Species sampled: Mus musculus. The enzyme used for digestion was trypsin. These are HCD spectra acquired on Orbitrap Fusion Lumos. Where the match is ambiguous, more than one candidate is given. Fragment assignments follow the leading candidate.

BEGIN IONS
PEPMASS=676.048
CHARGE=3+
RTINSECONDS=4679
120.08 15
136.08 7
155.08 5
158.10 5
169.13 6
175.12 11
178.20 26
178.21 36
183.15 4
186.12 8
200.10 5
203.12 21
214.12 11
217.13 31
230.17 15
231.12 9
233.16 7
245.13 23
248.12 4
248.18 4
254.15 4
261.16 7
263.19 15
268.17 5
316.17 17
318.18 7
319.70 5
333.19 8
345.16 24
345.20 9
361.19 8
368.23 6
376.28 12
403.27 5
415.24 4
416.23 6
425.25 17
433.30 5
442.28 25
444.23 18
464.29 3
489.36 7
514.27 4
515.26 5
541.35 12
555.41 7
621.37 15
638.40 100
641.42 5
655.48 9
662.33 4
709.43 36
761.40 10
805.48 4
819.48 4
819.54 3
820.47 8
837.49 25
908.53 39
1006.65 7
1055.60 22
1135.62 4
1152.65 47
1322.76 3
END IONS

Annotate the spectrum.
120.08  Imm-F
155.08  int(GP)
175.12  y1
186.12  int(VN-CO)
200.10  int(AQ)
203.12  a2
214.12  int(VN)
217.13  int(PF-CO)
231.12  b2
233.16  int(FL-CO)
245.13  int(PF)
254.15  int(PVG)
261.16  int(FL)
268.17  int(GIP)
316.17  int(PFA)
318.18  int(FLG)
319.70  y6 2+
345.16  b3
361.19  int(NVF)
368.23  y3-NH3
415.24  int(GIPF)
416.23  a4
425.25  y4-NH3
442.28  y4
444.23  b4
464.29  int(PVGPL)
515.26  int(PFAQA)
541.35  y5
621.37  y6-NH3
638.40  y6
709.43  y7
761.40  b7
820.47  y8-NH3
837.49  y8
908.53  y9
1055.60  y10
1135.62  y11-NH3
1152.65  y11
1322.76  y13

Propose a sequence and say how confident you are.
{"MVNVFLGIPFAQAPVGPLR": 0.99}

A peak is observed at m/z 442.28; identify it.
What appears at m/z 442.28 is y4, namely the last 4 residues (GPLR), charge 1+.

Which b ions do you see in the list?
b2, b3, b4 and b7.

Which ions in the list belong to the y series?
y1, y4, y5, y6, y7, y8, y9, y10, y11 and y13.

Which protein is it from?
Carboxylesterase 3B (Ces3b, Q8VCU1), residues 59 to 77.